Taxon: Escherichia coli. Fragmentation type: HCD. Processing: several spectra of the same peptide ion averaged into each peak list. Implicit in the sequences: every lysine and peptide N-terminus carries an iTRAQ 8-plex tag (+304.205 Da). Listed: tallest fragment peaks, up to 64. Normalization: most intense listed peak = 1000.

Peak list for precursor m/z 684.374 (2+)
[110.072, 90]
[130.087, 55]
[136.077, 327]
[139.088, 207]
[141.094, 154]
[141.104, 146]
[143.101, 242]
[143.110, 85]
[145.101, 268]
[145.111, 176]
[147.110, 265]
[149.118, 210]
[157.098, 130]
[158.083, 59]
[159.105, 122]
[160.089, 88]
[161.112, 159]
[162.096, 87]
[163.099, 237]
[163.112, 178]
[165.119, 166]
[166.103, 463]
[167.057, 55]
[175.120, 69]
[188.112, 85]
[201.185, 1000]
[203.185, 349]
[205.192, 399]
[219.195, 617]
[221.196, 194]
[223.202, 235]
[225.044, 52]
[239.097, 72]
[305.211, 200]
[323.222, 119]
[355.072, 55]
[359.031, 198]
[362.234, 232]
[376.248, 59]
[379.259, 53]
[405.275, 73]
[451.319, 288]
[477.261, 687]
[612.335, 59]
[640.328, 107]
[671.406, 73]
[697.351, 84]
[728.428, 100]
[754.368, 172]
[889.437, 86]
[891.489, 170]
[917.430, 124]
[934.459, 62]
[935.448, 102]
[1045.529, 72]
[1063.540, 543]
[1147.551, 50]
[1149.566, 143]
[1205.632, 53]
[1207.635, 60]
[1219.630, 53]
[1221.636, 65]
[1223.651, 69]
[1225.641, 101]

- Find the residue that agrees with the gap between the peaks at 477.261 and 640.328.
  The interval measures 163.067 and matches tyrosine (Y), residue mass 163.063.

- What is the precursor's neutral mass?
  The value is 1366.733 Da, the product of (m/z − 1.00728) and 2.

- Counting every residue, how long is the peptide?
  A total of 7 residues.

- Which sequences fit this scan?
  GDYGGYK
Conf.: 99%
Competing matches: none

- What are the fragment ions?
  Y immonium at 136.08; cleaved tag at 305.21; b1 at 362.23; y1 at 451.32; b2 at 477.26; a3 at 612.34; b3 at 640.33; y3 at 671.41; b4 at 697.35; y4 at 728.43; b5 at 754.37; a6 at 889.44; y5 at 891.49; b6 at 917.43

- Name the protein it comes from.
  1,4-dihydroxy-2-naphthoyl-CoA synthase (menB, P0ABU0), residues 92 to 98.